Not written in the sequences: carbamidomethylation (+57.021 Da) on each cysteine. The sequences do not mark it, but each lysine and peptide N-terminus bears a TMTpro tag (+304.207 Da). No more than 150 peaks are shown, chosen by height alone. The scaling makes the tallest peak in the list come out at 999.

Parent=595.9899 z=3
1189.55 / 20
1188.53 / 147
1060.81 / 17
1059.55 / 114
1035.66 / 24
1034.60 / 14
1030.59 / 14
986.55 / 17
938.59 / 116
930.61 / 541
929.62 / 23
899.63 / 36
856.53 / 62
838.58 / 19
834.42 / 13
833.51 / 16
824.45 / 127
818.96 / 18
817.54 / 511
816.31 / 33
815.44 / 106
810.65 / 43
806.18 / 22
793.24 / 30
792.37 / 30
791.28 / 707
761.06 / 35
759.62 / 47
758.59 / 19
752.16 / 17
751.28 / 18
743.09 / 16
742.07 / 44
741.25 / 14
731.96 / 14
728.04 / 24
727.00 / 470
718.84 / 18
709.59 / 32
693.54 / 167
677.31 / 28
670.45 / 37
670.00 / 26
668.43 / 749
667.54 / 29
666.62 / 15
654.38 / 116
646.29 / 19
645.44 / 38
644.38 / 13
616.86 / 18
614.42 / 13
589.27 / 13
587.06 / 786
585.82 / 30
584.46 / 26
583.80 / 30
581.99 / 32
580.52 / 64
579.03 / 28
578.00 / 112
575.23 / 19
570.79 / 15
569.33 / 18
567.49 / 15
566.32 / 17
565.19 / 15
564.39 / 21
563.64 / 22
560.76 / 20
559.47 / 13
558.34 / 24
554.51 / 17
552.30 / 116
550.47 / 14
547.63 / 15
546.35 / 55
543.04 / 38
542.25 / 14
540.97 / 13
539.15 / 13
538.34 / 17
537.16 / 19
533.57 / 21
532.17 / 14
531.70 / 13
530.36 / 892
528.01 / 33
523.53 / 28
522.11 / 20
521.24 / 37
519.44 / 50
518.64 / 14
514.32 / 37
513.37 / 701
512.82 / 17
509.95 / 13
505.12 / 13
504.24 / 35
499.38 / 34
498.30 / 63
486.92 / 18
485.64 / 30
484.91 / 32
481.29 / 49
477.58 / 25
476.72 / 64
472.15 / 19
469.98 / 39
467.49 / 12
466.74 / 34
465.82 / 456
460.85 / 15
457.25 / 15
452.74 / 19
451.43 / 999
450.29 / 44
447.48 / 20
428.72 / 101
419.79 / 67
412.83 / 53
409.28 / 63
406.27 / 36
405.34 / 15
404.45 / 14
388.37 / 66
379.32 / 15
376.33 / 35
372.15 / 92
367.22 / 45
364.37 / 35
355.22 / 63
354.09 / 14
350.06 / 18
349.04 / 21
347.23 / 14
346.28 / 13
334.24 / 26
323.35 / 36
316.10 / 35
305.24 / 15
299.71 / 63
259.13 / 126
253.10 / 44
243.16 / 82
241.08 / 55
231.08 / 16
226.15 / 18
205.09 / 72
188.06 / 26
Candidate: ADYYLEEFK
Posterior probability: 99%
Mods: only the fixed ones
Formula: C72[13C]14H126N12[15N]4O24
Monoisotopic mass: 1784.9482 Da
Share of listed intensity explained: 40%
Bond coverage: 7 of 8
Observed mass: 1784.948 Da
Residues the ladder does not order: D2-Y3
Marked peaks:
451.43  y1
856.53  y4
428.72  y4^2
376.33  b1
654.38  b3
817.54  b4
930.61  b5
465.82  b5^2
1059.55  b6
530.36  b6^2
1188.53  b7
668.43  b8^2
1189.55  b7 isotope

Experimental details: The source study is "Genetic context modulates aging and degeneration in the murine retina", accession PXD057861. Organism of origin: Mus musculus. Experimental condition: material: retina; mixed conditions: nine mouse strains at 4, 12 and 18 months, both sexes, plus pooled carrier channel. enzyme=trypsin. Instrument used: Orbitrap Eclipse. Fragmentation used: CID. Expect fragment mass errors of up to 0.5 m/z.